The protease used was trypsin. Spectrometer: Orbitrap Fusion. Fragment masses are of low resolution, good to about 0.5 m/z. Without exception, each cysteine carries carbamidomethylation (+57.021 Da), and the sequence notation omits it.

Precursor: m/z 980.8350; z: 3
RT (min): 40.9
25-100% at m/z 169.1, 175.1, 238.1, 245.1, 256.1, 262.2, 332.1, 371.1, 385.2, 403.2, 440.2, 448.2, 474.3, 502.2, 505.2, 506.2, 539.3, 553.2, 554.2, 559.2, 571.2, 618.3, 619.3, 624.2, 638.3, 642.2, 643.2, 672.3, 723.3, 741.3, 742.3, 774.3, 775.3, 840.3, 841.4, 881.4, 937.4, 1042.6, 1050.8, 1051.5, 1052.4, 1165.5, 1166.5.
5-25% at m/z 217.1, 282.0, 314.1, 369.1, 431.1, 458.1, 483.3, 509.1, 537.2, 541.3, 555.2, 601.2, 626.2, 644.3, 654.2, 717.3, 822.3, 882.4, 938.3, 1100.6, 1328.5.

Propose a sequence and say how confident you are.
{"DSPASLAVVPFSAVGITYNNYGVLGWSR": "99%"}

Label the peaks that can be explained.
774.3 y(7); 618.3 y(5); 505.2 y(4); 741.3 b(8); 1051.5 y(9); 642.2 b(7); 262.2 y(2); 840.3 b(9); 1165.5 y(10); 553.2 b(6)-18; 937.4 y(8); 371.1 b(4); 742.3 b(8) M+1; 775.3 y(7) M+1; 723.3 b(8)-18; 448.2 y(3); 1166.5 y(10) M+1; 506.2 y(4) M+1; 1050.8 y(19)^2; 571.2 b(6); 245.1 y(2)-17; 175.1 y(1); 1052.4 y(9) M+1; 841.4 b(9) M+1; 619.3 y(5) M+1; 643.2 b(7) M+1; 458.1 b(5); 938.3 y(8) M+1; 822.3 b(9)-18; 601.2 y(5)-17; 1100.6 y(20)^2; 282.0 b(3)-18; 717.3 y(6); 431.1 y(3)-17; 1328.5 y(11)

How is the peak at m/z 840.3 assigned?
The identity of the m/z 840.3 peak is b(9): the first 9 residues (DSPASLAVV), charge 1+.

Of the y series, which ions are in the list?
y1, y2, y3, y4, y5, y6, y7, y8, y9, y10, y11, y19 and y20.

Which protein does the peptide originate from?
RNA helicase (fs(1)Yb, A0A075BHV8, Drosophila melanogaster), residues 335 to 362.